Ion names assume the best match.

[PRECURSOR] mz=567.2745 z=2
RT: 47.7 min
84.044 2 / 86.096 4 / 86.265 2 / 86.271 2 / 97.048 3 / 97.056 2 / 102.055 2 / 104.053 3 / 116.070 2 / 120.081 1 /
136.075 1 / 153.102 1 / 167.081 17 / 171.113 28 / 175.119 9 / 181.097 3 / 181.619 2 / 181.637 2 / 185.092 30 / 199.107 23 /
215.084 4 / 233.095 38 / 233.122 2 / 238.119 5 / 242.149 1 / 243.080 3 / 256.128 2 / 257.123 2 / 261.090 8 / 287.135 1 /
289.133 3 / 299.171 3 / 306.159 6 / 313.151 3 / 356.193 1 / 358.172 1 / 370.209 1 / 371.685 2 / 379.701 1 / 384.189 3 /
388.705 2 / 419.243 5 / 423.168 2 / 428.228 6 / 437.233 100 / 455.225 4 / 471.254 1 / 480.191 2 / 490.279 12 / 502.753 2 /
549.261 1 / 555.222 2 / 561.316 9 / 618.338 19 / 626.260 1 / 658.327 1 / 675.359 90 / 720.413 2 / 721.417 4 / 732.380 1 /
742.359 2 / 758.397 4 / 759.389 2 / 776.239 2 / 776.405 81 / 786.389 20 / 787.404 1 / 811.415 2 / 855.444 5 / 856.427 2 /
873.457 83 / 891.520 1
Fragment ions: 175.119 y1; 306.159 y2; 419.243 y3; 490.279 y4; 561.316 y5; 618.338 y6; 675.359 y7; 776.405 y8; 388.705 y8(2+); 873.457 y9; 437.233 y9(2+); 502.753 y10(2+); 261.090 b2; 289.133 y2-NH3; 658.327 y7-NH3; 758.397 y8-H2O; 379.701 y8-H2O(2+); 855.444 y9-H2O; 856.427 y9-NH3; 428.228 y9-H2O(2+); 243.080 b2-H2O; 555.222 b6-H2O; 626.260 b7-H2O; 102.055 a1; 233.095 a2; 171.113 int(PT-CO); 181.097 int(PT-H2O); 199.107 int(PT); 238.119 int(PTG-H2O); 256.128 int(PTG); 257.123 int(GGAA); 287.135 int(TGGA); 313.151 int(PTGG); 384.189 int(PTGGA); 455.225 int(PTGGAA); 84.044 imm E-H2O; 86.096 imm L/I; 104.053 imm M
Top hit: EMPTGGAAIMR
Assignment confidence: 99%
Mods: none
Calculated monoisotopic mass: 1132.5369 Da
Error: -2.2 ppm
Matched intensity: 83%
Backbone bonds with an ion: 10 of 10
Specificity: one end was not made by the enzyme
Order taken from the database: none

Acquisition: The sample under study is from Arabidopsis thaliana. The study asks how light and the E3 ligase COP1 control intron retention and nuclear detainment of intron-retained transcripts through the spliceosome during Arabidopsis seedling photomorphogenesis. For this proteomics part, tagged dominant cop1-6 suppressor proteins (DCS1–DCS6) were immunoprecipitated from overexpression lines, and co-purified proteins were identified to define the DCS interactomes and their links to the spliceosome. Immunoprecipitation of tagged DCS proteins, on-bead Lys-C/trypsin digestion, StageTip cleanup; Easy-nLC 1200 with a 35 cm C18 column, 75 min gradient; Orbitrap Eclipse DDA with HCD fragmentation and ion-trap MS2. Conditions of this sample: genotype: DCS1 overexpression (YFP tag); treatment: immunoprecipitation bait DCS1 (YFP tag). Digestion protease: trypsin. Fragmentation by HCD.